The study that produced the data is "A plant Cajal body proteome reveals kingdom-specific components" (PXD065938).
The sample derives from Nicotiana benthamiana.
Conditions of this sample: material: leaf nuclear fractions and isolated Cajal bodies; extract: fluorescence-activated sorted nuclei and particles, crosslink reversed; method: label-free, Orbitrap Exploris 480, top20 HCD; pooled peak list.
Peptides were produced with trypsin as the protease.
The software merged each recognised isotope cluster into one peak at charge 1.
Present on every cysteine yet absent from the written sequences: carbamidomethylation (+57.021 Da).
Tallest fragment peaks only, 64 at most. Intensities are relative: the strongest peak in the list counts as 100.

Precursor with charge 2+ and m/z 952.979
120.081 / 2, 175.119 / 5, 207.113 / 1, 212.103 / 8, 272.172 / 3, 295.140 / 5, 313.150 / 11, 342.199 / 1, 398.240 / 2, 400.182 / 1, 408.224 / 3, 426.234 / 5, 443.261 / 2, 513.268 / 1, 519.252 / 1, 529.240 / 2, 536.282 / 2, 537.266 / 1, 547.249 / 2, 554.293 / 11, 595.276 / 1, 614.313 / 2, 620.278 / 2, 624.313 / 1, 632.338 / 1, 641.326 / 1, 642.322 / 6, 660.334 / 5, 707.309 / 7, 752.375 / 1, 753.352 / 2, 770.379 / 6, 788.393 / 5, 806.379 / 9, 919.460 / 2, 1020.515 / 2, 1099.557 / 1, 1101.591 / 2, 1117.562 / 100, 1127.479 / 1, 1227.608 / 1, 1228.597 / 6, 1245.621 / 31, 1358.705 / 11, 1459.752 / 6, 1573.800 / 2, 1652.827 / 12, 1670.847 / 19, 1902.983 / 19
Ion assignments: 175.12 y1 +R | 620.28 y5 | 707.31 y6 +S | 806.38 y7 +V | 919.46 y8 +I | 1020.52 y9 +T | 1117.56 y10 +P | 1245.62 y11 +Q | 1358.71 y12 +L | 1459.75 y13 +T | 1573.80 y14 +N | 1670.85 y15 +P | 547.25 b5 | 660.33 b6 +L | 788.39 b7 +Q | 1227.61 y11-H2O | 1228.60 y11-NH3 | 614.31 y11-H2O 2+ | 1652.83 y15-H2O | 529.24 b5-H2O | 642.32 b6-H2O | 770.38 b7-H2O | 207.11 a2 | 519.25 a5 | 632.34 a6 | 212.10 internal-PN | 295.14 internal-PNT-H2O | 313.15 internal-PNT | 400.18 internal-SPNT | 426.23 internal-PNTL | 554.29 internal-PNTLQ | 120.08 imm F
ID: FSPNTLQPTIVSGSWDR
ID confidence: confident, 99%
Elemental formula: C85H129N23O27 | Theoretical neutral mass: 1903.9428 Da | Intensity explained: 87% | Bonds covered: 12 of 16 | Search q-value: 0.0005 | Precursor neutral mass: 1903.943 Da | Order taken from the database: F1-S2, G13-D16